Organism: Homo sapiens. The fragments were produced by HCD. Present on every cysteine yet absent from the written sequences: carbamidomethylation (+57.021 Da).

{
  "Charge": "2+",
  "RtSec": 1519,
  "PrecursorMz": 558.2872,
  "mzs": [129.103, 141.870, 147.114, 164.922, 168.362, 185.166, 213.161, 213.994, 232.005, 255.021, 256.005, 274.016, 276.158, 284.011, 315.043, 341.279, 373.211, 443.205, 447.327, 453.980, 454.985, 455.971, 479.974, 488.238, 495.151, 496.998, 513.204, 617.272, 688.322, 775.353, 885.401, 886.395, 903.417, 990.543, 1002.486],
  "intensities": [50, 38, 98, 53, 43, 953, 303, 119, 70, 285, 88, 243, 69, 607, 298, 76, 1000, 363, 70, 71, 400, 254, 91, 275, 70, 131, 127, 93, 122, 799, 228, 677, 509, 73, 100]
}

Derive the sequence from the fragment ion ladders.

The precursor's neutral mass is 1114.560 Da, given m/z 558.2872 and charge 2+.

The y ladder begins at 19.018 (water plus a proton) and is read from the C-terminus:
y1 147.114: +128.096 = K
y2 276.158: +129.044 = E
y3 373.211: +97.053 = P
y4 488.238: +115.027 = D
y6 688.322: +200.084 = a gap (could be A + E, in either order)
y7 775.353: +87.031 = S
y8 903.417: +128.064 = Q
y9 1002.486: +99.069 = V
What is left from the last y ion to MH+: 113.08 = L/I

These singly charged ions give only part of the sequence: LVQS{200.084}DPEK. Each L may be isoleucine.

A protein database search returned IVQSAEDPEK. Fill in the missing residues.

200.084 Da is AE, whose residues add up to 200.080.
Its calculated mass is 1114.551 Da, and the precursor gives 1114.560.

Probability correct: 0.99
Peak identities: y3 373.211, a2 185.166, y7 775.353, y8 903.417, y8-H2O 2+ 443.205, b2 213.161, y4 488.238, y8-H2O 885.401, y6 688.322, y9 1002.486, y1 147.114, y2 276.158, y1-H2O 129.103